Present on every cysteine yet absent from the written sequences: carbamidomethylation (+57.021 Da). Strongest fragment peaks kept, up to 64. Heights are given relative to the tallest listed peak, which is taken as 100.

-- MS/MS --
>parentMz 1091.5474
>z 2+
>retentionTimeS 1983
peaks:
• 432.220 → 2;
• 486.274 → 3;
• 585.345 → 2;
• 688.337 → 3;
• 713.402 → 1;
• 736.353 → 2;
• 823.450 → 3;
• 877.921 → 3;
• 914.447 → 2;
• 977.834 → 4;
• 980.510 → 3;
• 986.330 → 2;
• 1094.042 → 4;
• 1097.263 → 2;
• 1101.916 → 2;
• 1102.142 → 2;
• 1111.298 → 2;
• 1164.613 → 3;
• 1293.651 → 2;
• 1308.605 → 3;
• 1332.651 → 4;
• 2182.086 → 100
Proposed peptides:
  AALVVMQHETLATEAGQAADR, probability 90%
Formula: C91H152N28O32S | Calculated monoisotopic mass: 2181.0848 Da | Matched intensity: 75% | Cleavages seen: 6 of 20 | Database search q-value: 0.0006 | Protein match: GntR-family transcriptional regulator (CCNA_01487, A0A0H3C875) | Location: 145-165 | Precursor neutral mass: 2181.080 Da
Ions assigned: 432.220: y4, 585.345: b6, 688.337: y7, 713.402: b7, 914.447: y17^2+, 1332.651: y13, 2182.086: precursor

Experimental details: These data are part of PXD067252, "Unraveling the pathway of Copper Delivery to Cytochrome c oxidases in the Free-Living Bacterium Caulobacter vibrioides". Organism(s): Caulobacter vibrioides NA1000. Sample details: strain: NA1000; material: whole cells. Digestion was done with trypsin. Acquisition was done on timsTOF Pro.